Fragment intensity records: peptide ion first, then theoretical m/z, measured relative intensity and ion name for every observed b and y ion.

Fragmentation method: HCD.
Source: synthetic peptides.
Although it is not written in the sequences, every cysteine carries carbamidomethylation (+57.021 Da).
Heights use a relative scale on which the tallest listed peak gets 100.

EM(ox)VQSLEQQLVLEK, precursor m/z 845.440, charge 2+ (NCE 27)
147.113 16 y1
276.155 22 y2
277.085 52 b2
376.154 24 b3
389.239 70 y3
488.308 32 y4
504.212 8 b4
591.244 5 b5
601.392 17 y5
657.867 7 y11^2
704.328 6 b6
707.401 8 y12^2
729.451 15 y6
780.919 1 y13^2
833.371 4 b7
857.509 27 y7
961.430 3 b8
986.552 64 y8
1089.488 5 b9
1099.636 41 y9
1186.668 100 y10
1202.572 7 b10
1301.641 5 b11
1314.726 42 y11
1413.795 37 y12

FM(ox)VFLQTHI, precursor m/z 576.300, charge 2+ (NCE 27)
132.102 2 y1
269.161 22 y2
295.111 77 b2
370.208 18 y3
394.180 24 b3
498.267 15 y4
502.765 9 y8^2
510.752 3 b8^2
541.248 5 b4
611.351 30 y5
654.332 4 b5
758.420 68 y6
857.488 100 y7
1004.523 8 y8

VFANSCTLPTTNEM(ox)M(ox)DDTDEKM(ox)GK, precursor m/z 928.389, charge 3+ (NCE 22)
204.134 1 y2
247.144 39 b2
318.181 15 b3
351.170 2 y3
412.695 1 y7^2
432.224 11 b4
470.208 2 y8^2
479.265 3 y4
519.256 6 b5
601.239 1 y10^2
608.307 4 y5
674.757 2 y11^2
679.287 3 b6
739.278 3 y12^2
780.334 3 b7
796.300 3 y13^2
824.382 3 y7
846.823 2 y14^2
893.419 11 b8
897.347 2 y15^2
939.409 2 y8
945.874 100 y16^2
1002.416 18 y17^2
1052.940 23 y18^2
1054.436 3 y9
1132.955 19 y19^2
1176.471 20 y20^2
1201.471 3 y10
1233.492 19 y21^2
1269.011 25 y22^2
1348.507 2 y11

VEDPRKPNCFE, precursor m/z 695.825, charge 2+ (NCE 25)
229.118 5 b2
295.129 1 y2
344.145 5 b3
455.159 2 y3
524.256 100 y8^2
548.764 3 b9^2
569.202 1 y4
581.769 12 y9^2
597.299 1 b5
622.298 6 b10^2
646.290 4 y10^2
666.255 4 y5
725.394 3 b6
794.350 1 y6
822.447 1 b7
936.490 1 b8
950.451 1 y7
1047.504 5 y8
1162.531 2 y9

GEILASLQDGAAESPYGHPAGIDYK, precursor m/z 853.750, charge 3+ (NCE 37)
147.113 21 y1
187.071 50 b2
300.155 59 b3
310.176 39 y2
413.239 5 b4
425.203 17 y3
595.309 19 y5
652.817 5 y12^2
666.346 9 y6
763.398 100 y7
900.457 5 y8
938.429 3 y18^2
957.479 13 y9
1120.542 4 y10
1217.595 36 y11
1304.627 19 y12
1433.670 10 y13
1504.707 13 y14
1632.765 5 y16
1747.792 3 y17

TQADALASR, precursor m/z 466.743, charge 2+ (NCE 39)
175.119 43 y1
230.114 50 b2
262.151 15 y2
301.151 6 b3
333.188 30 y3
416.178 2 b4
446.272 20 y4
517.309 87 y5
632.336 41 y6
703.373 100 y7
831.432 3 y8

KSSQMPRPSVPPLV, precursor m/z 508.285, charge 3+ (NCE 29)
118.086 19 y1
216.134 1 b2
231.170 3 y2
328.223 3 y3
425.276 6 y4
500.256 4 b9^2
549.790 100 b10^2
562.265 1 b5
598.316 15 b11^2
646.843 10 b12^2
703.385 26 b13^2
1098.572 2 b10

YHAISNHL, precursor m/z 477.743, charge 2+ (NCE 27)
132.102 1 y1
243.129 1 b4^2
269.161 17 y2
301.130 100 b2
372.167 25 b3
383.204 4 y3
396.212 72 y7^2
412.196 17 b7^2
470.236 15 y4
485.251 5 b4
572.283 2 b5
583.320 22 y5
654.357 94 y6
686.326 13 b6
791.416 3 y7
823.385 2 b7

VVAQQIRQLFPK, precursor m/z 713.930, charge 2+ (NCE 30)
147.113 10 y1
199.144 12 b2
244.166 100 y2
270.181 3 b3
391.234 15 y3
398.240 2 b4
398.245 2 b7^2
462.275 15 b8^2
504.318 1 y4
518.817 6 b9^2
526.298 2 b5
579.343 3 y9^2
592.351 2 b10^2
614.862 16 y10^2
632.377 1 y5
639.382 2 b6
664.396 6 y11^2
788.478 5 y6
795.484 4 b7
901.562 5 y7
923.542 7 b8
1029.620 7 y8
1036.626 22 b9
1157.679 4 y9
1183.695 87 b10
1228.716 12 y10

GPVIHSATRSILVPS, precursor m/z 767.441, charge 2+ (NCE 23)
155.081 1 b2
203.103 28 y2
254.150 2 b3
302.171 5 y3
367.234 2 b4
382.208 1 b8^2
504.293 4 b5
560.317 5 b11^2
584.328 3 y11^2
616.859 31 b12^2
640.870 2 y12^2
666.393 100 b13^2
943.557 1 y9
1030.589 4 y10
1119.627 1 b11
1167.648 5 y11
1232.711 4 b12
1331.779 17 b13

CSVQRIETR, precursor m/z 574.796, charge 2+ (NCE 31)
175.119 24 y1
248.070 11 b2
276.167 100 y2
347.138 3 b3
405.209 5 y3
518.293 8 y4
631.298 7 b5
744.382 2 b6
873.425 87 b7
974.472 12 b8

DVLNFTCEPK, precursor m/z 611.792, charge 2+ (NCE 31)
147.113 52 y1
215.103 100 b2
244.166 64 y2
533.239 31 y4
634.286 46 y5
781.355 72 y6
895.398 93 y7
1008.482 68 y8

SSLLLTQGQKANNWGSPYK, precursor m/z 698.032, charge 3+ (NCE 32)
147.113 61 y1
175.071 24 b2
288.155 57 b3
401.239 26 b4
407.229 70 y3
551.282 32 y5
675.333 46 y12^2
739.363 30 y13^2
789.887 84 y14^2
846.429 100 y15^2
902.971 64 y16^2
959.513 21 y17^2
965.448 19 y8
1036.485 37 y9